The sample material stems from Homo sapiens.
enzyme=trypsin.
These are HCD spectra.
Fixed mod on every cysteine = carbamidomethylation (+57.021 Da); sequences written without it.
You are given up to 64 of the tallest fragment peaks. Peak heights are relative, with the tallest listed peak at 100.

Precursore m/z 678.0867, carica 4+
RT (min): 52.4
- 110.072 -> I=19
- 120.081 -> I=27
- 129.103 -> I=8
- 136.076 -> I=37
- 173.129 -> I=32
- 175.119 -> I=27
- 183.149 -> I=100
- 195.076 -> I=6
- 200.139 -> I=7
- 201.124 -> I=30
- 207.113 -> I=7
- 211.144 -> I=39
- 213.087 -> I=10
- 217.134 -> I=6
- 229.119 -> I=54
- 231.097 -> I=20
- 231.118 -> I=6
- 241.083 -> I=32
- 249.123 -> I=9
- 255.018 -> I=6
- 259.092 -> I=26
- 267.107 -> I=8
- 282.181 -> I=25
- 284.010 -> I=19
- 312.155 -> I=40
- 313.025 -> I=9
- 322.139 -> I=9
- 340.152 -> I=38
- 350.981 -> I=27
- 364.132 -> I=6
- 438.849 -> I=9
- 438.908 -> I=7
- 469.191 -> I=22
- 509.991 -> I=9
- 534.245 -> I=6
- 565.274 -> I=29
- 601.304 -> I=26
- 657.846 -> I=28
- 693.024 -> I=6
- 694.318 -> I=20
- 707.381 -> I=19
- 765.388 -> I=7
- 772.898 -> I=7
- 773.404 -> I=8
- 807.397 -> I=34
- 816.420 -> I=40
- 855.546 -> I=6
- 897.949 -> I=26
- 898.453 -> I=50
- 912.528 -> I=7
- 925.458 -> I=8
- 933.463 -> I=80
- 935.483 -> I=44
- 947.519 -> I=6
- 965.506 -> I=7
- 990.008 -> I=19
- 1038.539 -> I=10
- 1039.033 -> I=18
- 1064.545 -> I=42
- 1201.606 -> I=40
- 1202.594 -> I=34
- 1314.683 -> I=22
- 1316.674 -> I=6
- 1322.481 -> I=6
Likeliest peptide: EEVEFPIAYSMVIHEKIENFER
Estimated probability: 99%
Mods: none
Elemental formula: C123H185N29O38S
Precursor mass error: +0.8 ppm
Protein's organism: Homo sapiens
Stretches of unproven order: V3-F5, N19-E21
Labelled peaks: imm(H) = 110.072; imm(F) = 120.081; imm(Y) = 136.076; y1 = 175.119; internal-PI-CO = 183.149; internal-EV-CO = 201.124; internal-PI = 211.144; internal-EV = 229.119; a2 = 231.097; internal-MV = 231.118; b2-H2O = 241.083; b2 = 259.092; internal-HE = 267.107; internal-PIA = 282.181; internal-AYS = 322.139; b3-H2O = 340.152; b4-H2O = 469.191; y4 = 565.274; y9²⁺ = 601.304; y10²⁺ = 657.846; y5 = 694.318; y11²⁺ = 707.381; y12²⁺ = 772.898; y12²⁺ isotope = 773.404; y6 = 807.397; y13²⁺ = 816.420; y14²⁺ = 897.949; y14²⁺ isotope = 898.453; y15²⁺ = 933.463; y7 = 935.483; y16²⁺ = 990.008; y17²⁺ = 1038.539; y17²⁺ isotope = 1039.033; y8 = 1064.545; y9 = 1201.606; y10 = 1314.683